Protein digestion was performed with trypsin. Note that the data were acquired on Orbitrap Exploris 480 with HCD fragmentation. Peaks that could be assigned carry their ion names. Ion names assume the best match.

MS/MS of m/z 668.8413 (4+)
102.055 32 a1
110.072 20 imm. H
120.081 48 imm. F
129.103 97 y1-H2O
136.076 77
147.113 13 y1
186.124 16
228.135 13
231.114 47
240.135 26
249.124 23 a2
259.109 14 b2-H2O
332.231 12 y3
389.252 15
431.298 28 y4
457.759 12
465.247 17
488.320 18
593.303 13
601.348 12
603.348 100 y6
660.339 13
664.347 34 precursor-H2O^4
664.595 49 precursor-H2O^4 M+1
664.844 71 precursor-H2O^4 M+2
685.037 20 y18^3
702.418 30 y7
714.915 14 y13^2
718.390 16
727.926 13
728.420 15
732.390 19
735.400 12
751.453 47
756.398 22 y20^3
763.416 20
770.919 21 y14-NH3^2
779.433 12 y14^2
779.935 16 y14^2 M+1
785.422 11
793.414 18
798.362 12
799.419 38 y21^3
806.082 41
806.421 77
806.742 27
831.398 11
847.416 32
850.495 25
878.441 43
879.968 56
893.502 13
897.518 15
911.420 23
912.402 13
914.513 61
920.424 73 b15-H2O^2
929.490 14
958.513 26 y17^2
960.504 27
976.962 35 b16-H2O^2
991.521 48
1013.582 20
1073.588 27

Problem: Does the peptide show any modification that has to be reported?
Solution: No modifications to list.

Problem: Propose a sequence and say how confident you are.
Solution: EFEDVHMNIENRLTELVGDVGKK
Est. probability: 99%

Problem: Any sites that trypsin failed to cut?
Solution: 2 found, after R12 and K22.